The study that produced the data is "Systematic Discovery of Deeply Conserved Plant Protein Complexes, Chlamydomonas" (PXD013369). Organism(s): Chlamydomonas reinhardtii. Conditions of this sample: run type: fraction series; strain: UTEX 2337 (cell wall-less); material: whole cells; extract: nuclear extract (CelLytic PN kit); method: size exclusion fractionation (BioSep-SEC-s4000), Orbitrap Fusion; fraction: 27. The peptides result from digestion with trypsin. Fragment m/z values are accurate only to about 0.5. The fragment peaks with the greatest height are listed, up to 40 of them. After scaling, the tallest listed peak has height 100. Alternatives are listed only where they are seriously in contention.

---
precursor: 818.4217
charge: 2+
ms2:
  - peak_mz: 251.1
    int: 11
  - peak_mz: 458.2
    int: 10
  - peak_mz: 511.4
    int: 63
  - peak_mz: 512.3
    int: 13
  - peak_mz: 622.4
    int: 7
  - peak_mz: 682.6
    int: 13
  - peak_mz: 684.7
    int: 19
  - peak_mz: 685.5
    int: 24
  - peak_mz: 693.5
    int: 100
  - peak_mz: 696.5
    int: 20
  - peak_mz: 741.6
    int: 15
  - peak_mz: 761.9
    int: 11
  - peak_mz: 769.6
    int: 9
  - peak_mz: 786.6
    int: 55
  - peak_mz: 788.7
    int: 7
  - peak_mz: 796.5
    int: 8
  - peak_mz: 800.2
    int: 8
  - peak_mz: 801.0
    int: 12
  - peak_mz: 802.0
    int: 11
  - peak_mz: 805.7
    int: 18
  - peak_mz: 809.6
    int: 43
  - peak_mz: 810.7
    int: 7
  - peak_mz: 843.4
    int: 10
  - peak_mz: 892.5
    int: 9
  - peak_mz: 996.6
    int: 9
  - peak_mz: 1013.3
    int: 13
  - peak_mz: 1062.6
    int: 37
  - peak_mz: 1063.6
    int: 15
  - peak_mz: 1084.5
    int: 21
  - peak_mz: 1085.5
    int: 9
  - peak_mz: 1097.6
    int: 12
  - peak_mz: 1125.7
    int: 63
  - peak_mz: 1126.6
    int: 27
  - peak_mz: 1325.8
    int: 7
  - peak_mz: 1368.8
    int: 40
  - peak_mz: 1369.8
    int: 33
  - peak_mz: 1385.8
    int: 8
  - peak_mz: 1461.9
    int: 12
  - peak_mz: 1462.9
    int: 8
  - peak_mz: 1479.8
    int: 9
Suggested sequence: LHPSAYGNREPAPAR
Confidence in the match: fairly high
Mods: none
Chemical formula: C71H110N24O21
Monoisotopic mass: 1634.8277 Da
Precursor error: +0.7 ppm
Share of listed intensity explained: 60%
Cleavages seen: 6 of 14
Source protein: Casein kinase II subunit beta (CHLRE_01g016556v5, A0A2K3E5T0)
Residues: 226-240
Neutral mass: 1634.829 Da
Order taken from the database: P3-N8, P11-A14
Marked peaks:
251.1 b2
511.4 y5
512.3 y5 isotope
622.4 y6-H2O
684.7 y13-H2O^2
693.5 y13^2
761.9 y14^2
796.5 y7
809.6 prec-H2O^2
892.5 y8-H2O
996.6 b9
1097.6 a10
1125.7 b10
1126.6 b10 isotope
1368.8 y13-NH3
1369.8 y13-NH3 isotope
1385.8 y13
1461.9 b14
1462.9 b14 isotope